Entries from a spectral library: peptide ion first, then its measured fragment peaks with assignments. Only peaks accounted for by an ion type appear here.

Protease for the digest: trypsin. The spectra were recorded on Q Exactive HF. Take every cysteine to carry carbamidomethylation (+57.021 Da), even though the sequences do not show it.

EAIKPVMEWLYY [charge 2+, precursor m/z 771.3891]
  136.076, 100 <imm. Y>
  159.092, 51 <imm. W>
  169.133, 5 <internal-PV-CO>
  173.092, 3 <a2+>
  182.081, 9 <y1+>
  183.077, 2 <b2-H2O+>
  197.129, 6 <internal-PV>
  201.087, 8 <b2+>
  242.187, 2 <internal-IK>
  249.159, 9 <internal-LY-CO>
  261.090, 4 <internal-ME>
  272.177, 3 <internal-WL-CO>
  277.154, 3 <internal-LY>
  288.134, 2 <internal-EW-CO>
  300.172, 3 <internal-WL>
  314.173, 3 <b3+>
  316.130, 3 <internal-EW>
  325.224, 2 <internal-KPV>
  328.168, 4 <internal-PVM>
  345.144, 22 <y2+>
  411.204, 1 <internal-EWL-H2O>
  429.215, 2 <internal-EWL>
  447.168, 5 <internal-MEW>
  456.266, 2 <internal-KPVM>
  457.211, 11 <internal-PVME>
  560.249, 2 <internal-MEWL>
  599.316, 2 <b10++>
  620.379, 3 <b6-H2O+>
  638.387, 2 <b6+>
  643.288, 10 <internal-PVMEW>
  751.417, 4 <b7-H2O+>
  756.375, 6 <internal-PVMEWL>
  769.432, 3 <b7+>
  880.457, 8 <b8-H2O+>
  898.469, 19 <b8+>
  1066.539, 4 <b9-H2O+>
  1084.550, 10 <b9+>
  1197.634, 2 <b10+>
Confidence: 0.99